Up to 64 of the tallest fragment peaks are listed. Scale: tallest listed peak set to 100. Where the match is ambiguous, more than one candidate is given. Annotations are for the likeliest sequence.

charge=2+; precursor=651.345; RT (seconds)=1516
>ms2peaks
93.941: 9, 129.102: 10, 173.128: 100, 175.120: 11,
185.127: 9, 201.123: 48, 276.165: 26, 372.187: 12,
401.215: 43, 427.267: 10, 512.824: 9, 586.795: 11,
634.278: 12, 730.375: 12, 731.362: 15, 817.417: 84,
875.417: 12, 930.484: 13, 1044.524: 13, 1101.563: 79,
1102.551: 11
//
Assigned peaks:
a2: 173.128
y6: 817.417
y9: 1101.563
b2: 201.123
y3: 401.215
y5: 730.375
b4: 372.187
y1: 175.120
Peptide candidates:
  TVGNLSSK(gg)PER: 0.99
Modified residues: a diglycine remnant of ubiquitin on K8
Intensity explained: 71%
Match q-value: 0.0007
Source protein: Phosphatidylinositol 4-phosphate 5-kinase type-1 gamma (Pip5k1c, O70161)
Residues: 90-100
Species: Mus musculus

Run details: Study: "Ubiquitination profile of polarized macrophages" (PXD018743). The sample comes from Mus musculus. Conditions of this sample: material: macrophages; treatment: interleukin-4; extract: K-ε-GG ubiquitin remnant peptide enrichment. The proteins were cleaved with trypsin. Instrument: Q Exactive, HCD.